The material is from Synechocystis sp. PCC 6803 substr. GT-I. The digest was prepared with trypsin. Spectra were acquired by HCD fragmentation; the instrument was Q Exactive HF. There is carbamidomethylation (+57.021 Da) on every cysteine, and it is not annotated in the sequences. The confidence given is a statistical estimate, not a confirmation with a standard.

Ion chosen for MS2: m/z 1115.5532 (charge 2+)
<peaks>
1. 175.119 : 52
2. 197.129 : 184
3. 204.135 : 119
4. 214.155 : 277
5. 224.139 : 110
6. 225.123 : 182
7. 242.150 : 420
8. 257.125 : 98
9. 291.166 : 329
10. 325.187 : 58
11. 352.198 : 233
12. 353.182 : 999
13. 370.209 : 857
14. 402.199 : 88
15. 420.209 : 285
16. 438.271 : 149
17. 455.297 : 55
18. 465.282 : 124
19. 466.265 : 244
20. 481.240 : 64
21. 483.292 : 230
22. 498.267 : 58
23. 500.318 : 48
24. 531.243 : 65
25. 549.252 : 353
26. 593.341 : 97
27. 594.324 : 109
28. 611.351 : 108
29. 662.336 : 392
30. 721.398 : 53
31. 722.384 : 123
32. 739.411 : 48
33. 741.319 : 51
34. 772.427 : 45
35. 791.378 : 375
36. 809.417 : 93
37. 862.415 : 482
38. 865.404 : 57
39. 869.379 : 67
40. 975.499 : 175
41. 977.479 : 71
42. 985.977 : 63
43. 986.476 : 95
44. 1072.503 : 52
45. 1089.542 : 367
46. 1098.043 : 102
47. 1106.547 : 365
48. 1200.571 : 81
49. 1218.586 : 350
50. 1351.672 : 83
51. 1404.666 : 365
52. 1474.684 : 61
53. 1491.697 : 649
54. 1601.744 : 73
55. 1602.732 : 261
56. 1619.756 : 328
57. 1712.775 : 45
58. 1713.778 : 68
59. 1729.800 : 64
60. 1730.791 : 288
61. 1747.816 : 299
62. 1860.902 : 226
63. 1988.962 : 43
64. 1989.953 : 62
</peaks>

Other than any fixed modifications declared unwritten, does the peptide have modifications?
Nope.

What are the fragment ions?
y2 +GK 204.14
y3 +S 291.17
y4 +E 420.21
y5 +E 549.25
y6 +L 662.34
y7 +E 791.38
y8 +A 862.42
y9 +L 975.50
y10 +N 1089.54
y11 +E 1218.59
y12 +W 1404.67
y13 +S 1491.70
y14 +Q 1619.76
y15 +Q 1747.82
y16 +I 1860.90
y17 +Q 1988.96
b2 +QL 242.15
b3 +Q 370.21
b4 +I 483.29
b5 +Q 611.35
b6 +Q 739.41
y4-H2O 402.20
y5-H2O 531.24
y11-H2O 1200.57
y14-H2O 1601.74
y14-NH3 1602.73
y15-H2O 1729.80
y15-NH3 1730.79
y15-H2O 2+ 865.40
y17-H2O 2+ 985.98
y17-NH3 2+ 986.48
b2-H2O 224.14
b2-NH3 225.12
b3-H2O 352.20
b3-NH3 353.18
b4-H2O 465.28
b4-NH3 466.27
b5-H2O 593.34
b5-NH3 594.32
b6-H2O 721.40
b6-NH3 722.38
b7-NH3 809.42
b11-NH3 1351.67
a2 214.16
a4 455.30
precursor-H2O 2+ 1106.55
internal-QQ 257.13
internal-QIQQ 498.27
y17 13C 1989.95

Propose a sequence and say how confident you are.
{"QLQIQQSWENLAELEESGK": "confident"}

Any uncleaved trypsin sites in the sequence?
Zero.

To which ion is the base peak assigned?
The ion at m/z 353.182 is b3-NH3, corresponding to the first 3 residues (QLQ), charge 1+ after loss of ammonia.